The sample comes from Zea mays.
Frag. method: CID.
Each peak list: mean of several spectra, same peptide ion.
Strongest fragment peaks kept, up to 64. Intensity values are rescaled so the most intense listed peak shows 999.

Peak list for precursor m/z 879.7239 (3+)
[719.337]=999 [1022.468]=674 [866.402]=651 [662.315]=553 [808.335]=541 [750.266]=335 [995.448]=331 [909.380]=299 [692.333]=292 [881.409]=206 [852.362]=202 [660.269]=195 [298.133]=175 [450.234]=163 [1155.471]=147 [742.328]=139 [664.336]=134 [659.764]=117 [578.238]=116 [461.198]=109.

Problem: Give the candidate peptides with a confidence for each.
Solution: VLYC(+57.02)GVC(+57.02)GLPAEYC(+57.02)EFGPDFQR
Assignment confidence: high, 99%
Competing matches: none found

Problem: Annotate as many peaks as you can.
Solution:
m/z 298.133: internal PAE
m/z 450.234: y(3)
m/z 461.198: internal PAEY
m/z 578.238: y(9) 2+
m/z 659.764: y(10) 2+
m/z 662.315: y(5)
m/z 664.336: a(6)
m/z 692.333: b(6)
m/z 719.337: y(6)
m/z 750.266: internal PAEYC(+57.02)E
m/z 808.335: y(13) 2+
m/z 852.362: b(7)
m/z 866.402: y(7)
m/z 909.380: b(8)
m/z 995.448: y(8)
m/z 1022.468: b(9)
m/z 1155.471: y(9)